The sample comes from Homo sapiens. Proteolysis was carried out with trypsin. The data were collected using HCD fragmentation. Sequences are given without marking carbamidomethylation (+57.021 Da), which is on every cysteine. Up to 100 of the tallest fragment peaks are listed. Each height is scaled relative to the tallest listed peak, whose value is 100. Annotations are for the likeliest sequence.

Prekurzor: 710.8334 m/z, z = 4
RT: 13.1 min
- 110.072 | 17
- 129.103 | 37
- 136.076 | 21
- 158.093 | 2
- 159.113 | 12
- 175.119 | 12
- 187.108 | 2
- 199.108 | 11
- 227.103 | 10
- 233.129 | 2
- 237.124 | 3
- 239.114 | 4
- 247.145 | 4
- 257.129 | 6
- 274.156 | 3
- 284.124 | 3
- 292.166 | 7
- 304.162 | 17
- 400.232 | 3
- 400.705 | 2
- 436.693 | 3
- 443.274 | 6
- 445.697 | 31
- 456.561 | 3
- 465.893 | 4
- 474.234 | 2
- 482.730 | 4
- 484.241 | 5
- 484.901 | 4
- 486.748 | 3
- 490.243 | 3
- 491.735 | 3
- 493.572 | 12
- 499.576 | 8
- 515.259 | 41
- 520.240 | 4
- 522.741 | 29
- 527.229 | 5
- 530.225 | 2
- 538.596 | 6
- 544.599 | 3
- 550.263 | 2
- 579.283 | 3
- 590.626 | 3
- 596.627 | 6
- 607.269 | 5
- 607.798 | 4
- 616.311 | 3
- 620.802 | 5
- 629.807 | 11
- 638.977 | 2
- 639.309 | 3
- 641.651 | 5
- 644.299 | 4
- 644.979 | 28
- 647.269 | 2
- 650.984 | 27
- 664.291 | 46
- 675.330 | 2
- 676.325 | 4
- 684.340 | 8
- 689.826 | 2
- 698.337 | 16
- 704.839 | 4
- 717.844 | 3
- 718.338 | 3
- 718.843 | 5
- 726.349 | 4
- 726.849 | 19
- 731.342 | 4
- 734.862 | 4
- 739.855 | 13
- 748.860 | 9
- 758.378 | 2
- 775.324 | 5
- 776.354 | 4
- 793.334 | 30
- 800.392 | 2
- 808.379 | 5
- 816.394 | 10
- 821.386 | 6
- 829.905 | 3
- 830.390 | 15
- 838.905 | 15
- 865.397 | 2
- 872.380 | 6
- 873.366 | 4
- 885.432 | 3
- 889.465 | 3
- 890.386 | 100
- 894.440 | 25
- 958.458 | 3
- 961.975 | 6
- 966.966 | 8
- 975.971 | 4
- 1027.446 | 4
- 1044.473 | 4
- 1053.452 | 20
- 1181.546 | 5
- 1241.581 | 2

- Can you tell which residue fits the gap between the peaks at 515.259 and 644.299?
  Here the gap is 129.040, a match for glutamate (E) with its residue mass of 129.043.

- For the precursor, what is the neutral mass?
  2839.304 Da. Working: subtract the proton mass 1.00728 from the m/z, then multiply by 4.

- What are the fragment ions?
  y1 +R 175.119
y2 +E 304.162
y4 +SE 520.240
y5 +S 607.269
y6 +G 664.291
y7 +E 793.334
y8 +P 890.386
y8²⁺ 445.697
y9 +Y 1053.452
y9²⁺ 527.229
y10 +K 1181.546
b2 +SV 187.108
b4 +GR 400.232
b5 +D 515.259
b6 +E 644.299
b7²⁺ +R 400.705
b9 +ED 1044.473
b9²⁺ 522.741
b10²⁺ +I 579.283
b11²⁺ +T 629.807
b12²⁺ +H 698.337
b12³⁺ 465.893
b13²⁺ +T 748.860
b13³⁺ 499.576
b14²⁺ +Y 830.390
b15²⁺ +K 894.440
b15³⁺ 596.627
b16²⁺ +Y 975.971
b16³⁺ 650.984
b18³⁺ +PE 726.349
y1-NH3 158.093
y6-NH3 647.269
y7-H2O 775.324
y8-H2O 872.380
y8-NH3 873.366
y8-H2O²⁺ 436.693
b9-NH3 1027.446
b11-NH3 1241.581
b11-H2O²⁺ 620.802
b12-NH3²⁺ 689.826
b13-H2O²⁺ 739.855
b14-H2O²⁺ 821.386
b15-H2O²⁺ 885.432
b16-H2O²⁺ 966.966
a2 159.113
a6 616.311
int. PE-CO 199.108
int. PE 227.103
int. TH 239.114
int. PEG 284.124
int. YK 292.166
int. DERE 530.225
imm(H) 110.072
imm(Y) 136.076

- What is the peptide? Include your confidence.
  SVGRDEREDITHTYKYPEGSSEER
Confidence in the match: confident

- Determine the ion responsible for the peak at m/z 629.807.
  m/z: 629.807 | Ion: b11²⁺ | Description: the first 11 residues (SVGRDEREDIT), charge 2+

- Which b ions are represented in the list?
  b2, b4, b5, b6, b7, b9, b10, b11, b12, b13, b14, b15, b16 and b18.

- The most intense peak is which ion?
  mz=890.386; ion=y8; description=the last 8 residues (PEGSSEER), charge 1+